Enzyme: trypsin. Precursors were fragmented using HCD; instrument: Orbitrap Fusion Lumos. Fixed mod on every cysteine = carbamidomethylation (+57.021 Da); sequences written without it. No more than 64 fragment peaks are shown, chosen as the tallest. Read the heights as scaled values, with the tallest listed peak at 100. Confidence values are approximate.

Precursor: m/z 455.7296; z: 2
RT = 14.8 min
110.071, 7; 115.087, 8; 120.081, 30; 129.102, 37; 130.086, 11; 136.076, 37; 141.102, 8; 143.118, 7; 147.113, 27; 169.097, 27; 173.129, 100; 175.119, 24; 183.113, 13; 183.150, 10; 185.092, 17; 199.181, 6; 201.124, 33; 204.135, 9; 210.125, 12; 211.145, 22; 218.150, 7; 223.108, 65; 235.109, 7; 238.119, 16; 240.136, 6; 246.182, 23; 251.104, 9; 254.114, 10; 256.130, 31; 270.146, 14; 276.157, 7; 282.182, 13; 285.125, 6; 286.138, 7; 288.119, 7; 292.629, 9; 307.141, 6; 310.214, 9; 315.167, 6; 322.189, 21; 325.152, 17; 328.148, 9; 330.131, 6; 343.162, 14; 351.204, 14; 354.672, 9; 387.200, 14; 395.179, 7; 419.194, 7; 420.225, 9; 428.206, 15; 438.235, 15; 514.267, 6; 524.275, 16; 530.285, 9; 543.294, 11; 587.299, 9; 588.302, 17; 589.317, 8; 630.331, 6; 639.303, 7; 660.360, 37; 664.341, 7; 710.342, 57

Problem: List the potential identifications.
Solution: TVADTFEK
Reliability: secure, 99%
Alternative assignments: -

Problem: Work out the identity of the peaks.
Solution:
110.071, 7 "n/a"; 115.087, 8 "n/a"; 120.081, 30 "imm F"; 129.102, 37 "y(1)-H2O"; 130.086, 11 "y(1)-NH3"; 136.076, 37 "n/a"; 141.102, 8 "n/a"; 143.118, 7 "n/a"; 147.113, 27 "y(1)"; 169.097, 27 "n/a"; 173.129, 100 "a(2)"; 175.119, 24 "n/a"; 183.113, 13 "b(2)-H2O"; 183.150, 10 "n/a"; 185.092, 17 "n/a"; 199.181, 6 "n/a"; 201.124, 33 "b(2)"; 204.135, 9 "n/a"; 210.125, 12 "n/a"; 211.145, 22 "n/a"; 218.150, 7 "n/a"; 223.108, 65 "n/a"; 235.109, 7 "n/a"; 238.119, 16 "n/a"; 240.136, 6 "n/a"; 246.182, 23 "n/a"; 251.104, 9 "n/a"; 254.114, 10 "n/a"; 256.130, 31 "n/a"; 270.146, 14 "n/a"; 276.157, 7 "y(2)"; 282.182, 13 "n/a"; 285.125, 6 "n/a"; 286.138, 7 "n/a"; 288.119, 7 "internal-ADT"; 292.629, 9 "n/a"; 307.141, 6 "n/a"; 310.214, 9 "n/a"; 315.167, 6 "n/a"; 322.189, 21 "n/a"; 325.152, 17 "n/a"; 328.148, 9 "n/a"; 330.131, 6 "n/a"; 343.162, 14 "n/a"; 351.204, 14 "n/a"; 354.672, 9 "n/a"; 387.200, 14 "n/a"; 395.179, 7 "n/a"; 419.194, 7 "n/a"; 420.225, 9 "n/a"; 428.206, 15 "n/a"; 438.235, 15 "n/a"; 514.267, 6 "n/a"; 524.275, 16 "y(4)"; 530.285, 9 "n/a"; 543.294, 11 "n/a"; 587.299, 9 "n/a"; 588.302, 17 "n/a"; 589.317, 8 "n/a"; 630.331, 6 "n/a"; 639.303, 7 "y(5)"; 660.360, 37 "n/a"; 664.341, 7 "n/a"; 710.342, 57 "y(6)"

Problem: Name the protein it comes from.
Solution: Mitochondrial dynamics protein MIEF1 (MIEF1, Q9NQG6), residues 261 to 268.